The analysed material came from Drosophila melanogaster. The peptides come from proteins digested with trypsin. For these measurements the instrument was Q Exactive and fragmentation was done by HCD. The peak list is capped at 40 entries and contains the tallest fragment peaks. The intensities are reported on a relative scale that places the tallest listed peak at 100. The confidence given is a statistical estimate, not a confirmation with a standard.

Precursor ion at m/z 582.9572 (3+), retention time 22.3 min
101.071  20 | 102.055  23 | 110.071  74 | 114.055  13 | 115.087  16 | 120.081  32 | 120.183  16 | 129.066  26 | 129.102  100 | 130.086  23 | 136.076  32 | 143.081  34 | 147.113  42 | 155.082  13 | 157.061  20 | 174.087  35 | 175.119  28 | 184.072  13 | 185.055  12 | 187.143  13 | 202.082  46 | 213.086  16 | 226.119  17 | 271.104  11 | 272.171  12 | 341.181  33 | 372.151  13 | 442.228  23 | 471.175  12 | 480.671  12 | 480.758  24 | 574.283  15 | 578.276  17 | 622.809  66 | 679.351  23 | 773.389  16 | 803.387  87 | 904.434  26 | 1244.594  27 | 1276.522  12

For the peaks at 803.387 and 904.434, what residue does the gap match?
Observed difference: 101.047. Matching residue: threonine (T). Residue mass: 101.048.

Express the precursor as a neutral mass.
First m/z − 1.00728, then × 3: 1745.850 Da.

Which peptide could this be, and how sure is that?
1. NSSTLPDKTPQSSQEK | firm, 99%

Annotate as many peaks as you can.
y1-H2O at 129.102, y7 at 803.387, y11 2+ at 622.809, b2 at 202.082, y1 at 147.113, a2 at 174.087, PDK internal at 341.181, y8 at 904.434, immonium E at 102.055, PDKT internal at 442.228, y12 2+ at 679.351, y1-NH3 at 130.086, immonium Q at 101.071, PQ internal at 226.119, y5 at 578.276, PD internal at 213.086, y14 2+ at 773.389, y10 2+ at 574.283, b2-H2O at 184.072, b4-H2O at 372.151, b2-NH3 at 185.055, b3-H2O at 271.104

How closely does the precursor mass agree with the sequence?
The calculated m/z comes out at 582.9550, for an error of +3.8 ppm.

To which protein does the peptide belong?
MIP04239p (CG11839-RA, B9ER00), residues 108 to 123; it is shared, with other genes numbering 1.

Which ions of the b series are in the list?
b2.